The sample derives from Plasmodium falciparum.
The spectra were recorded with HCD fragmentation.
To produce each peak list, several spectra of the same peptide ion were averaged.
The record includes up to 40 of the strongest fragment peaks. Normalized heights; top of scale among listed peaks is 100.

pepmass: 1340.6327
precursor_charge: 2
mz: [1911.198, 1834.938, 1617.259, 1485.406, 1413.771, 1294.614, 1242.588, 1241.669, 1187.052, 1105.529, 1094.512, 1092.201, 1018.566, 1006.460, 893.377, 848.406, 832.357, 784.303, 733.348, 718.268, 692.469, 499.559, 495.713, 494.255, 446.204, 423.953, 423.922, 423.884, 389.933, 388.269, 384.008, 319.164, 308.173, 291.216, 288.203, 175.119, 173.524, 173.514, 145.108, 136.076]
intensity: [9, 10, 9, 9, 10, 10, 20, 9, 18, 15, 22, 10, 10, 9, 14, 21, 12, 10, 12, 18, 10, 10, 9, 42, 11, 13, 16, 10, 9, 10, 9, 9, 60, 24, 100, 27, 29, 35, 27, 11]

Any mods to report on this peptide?
Affirmative: an iTRAQ 4-plex tag on the N-terminus and carbamidomethylation on C15.

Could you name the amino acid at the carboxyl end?
Arginine, i.e. R.

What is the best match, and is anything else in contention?
(+144.10)-YWPQEAGEYAVHVLC(+57.02)NSEDIR, 99%

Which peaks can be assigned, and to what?
175.119,y1+
288.203,y2+
733.348,y6+
893.377,y7+
1006.460,y8+
1242.588,y10+
1187.052,y20++
308.173,b1+
494.255,b2+
848.406,b5+
136.076,Imm-Y
145.108,whole tag

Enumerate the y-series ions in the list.
y1, y2, y6, y7, y8, y10 and y20.

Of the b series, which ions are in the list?
b1, b2 and b5.